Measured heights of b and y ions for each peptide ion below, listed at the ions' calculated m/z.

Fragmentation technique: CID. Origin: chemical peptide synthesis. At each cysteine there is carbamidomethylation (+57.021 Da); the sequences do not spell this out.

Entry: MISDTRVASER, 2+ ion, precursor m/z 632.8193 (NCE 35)
245.132 20 b2
359.204 20 y6^2
391.194 30 y3
409.728 999 y7^2
462.231 60 y4
467.241 30 y8^2
510.757 30 y9^2
561.299 110 y5
567.299 10 y10^2
704.340 30 b6
803.408 30 b7
874.445 30 b8
961.477 30 b9
1090.520 160 b10

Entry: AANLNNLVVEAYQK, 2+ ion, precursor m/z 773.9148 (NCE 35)
257.124 60 b3
275.171 50 y2
370.208 80 b4
438.235 260 y3
484.251 50 b5
509.272 430 y4
589.314 10 y10^2
598.294 60 b6
638.314 669 y5
645.856 40 y11^2
702.878 160 y12^2
711.378 170 b7
737.383 999 y6
738.396 290 y13^2
810.447 170 b8
836.451 819 y7
909.515 190 b9
949.535 260 y8
1038.558 200 b10
1063.578 290 y9
1109.595 180 b11
1177.621 470 y10
1272.658 90 b12
1290.705 90 y11
1400.717 80 b13

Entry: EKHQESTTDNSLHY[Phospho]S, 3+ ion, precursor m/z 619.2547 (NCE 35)
258.145 70 b2
262.135 20 b4^2
300.115 20 y4^2
326.656 20 b5^2
343.631 20 y5^2
349.080 160 y2
370.172 10 b6^2
395.204 40 b3
400.652 110 y6^2
420.696 50 b7^2
458.166 40 y7^2
471.220 140 b8^2
486.138 240 y3
508.690 180 y8^2
523.262 70 b4
528.733 410 b9^2
559.214 180 y9^2
585.755 170 b10^2
599.223 400 y4
602.730 250 y10^2
629.271 40 b11^2
652.305 70 b5
667.251 70 y11^2
686.255 569 y5
731.280 110 y12^2
739.337 30 b6
754.342 230 b13^2
799.810 30 y13^2
800.297 999 y6
840.385 70 b7
875.857 50 b14^2
915.324 450 y7
941.432 30 b8
1016.372 240 y8
1056.459 30 b9
1117.420 40 y9
1204.452 50 y10

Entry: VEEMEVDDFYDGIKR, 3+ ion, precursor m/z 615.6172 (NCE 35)
229.118 180 b2
358.161 70 b3
449.743 30 y7^2
473.319 40 y4
489.201 30 b4
507.256 60 y8^2
564.770 180 y9^2
588.346 60 y5
678.825 300 y11^2
717.312 20 b6
744.345 340 y12^2
751.410 30 y6
808.867 999 y13^2
873.388 140 y14^2
898.478 20 y7
1013.505 10 y8

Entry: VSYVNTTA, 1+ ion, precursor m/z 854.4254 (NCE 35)
350.171 68 b3
406.193 159 y4
449.239 136 b4
505.262 159 y5
563.282 340 b5
664.330 659 b6
668.325 295 y6
755.357 91 y7
765.378 999 b7

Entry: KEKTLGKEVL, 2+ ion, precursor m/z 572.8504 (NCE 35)
231.170 20 y2
258.145 30 b2
386.240 30 b3
393.248 30 b7^2
444.282 20 y8^2
457.769 90 b8^2
487.287 20 b4
488.308 20 y4
507.303 999 b9^2
508.803 40 y9^2
545.329 70 y5
600.372 40 b5
657.393 30 b6
658.413 30 y6
759.461 50 y7
785.488 80 b7
887.556 110 y8
914.531 40 b8
1013.599 10 b9
1016.599 90 y9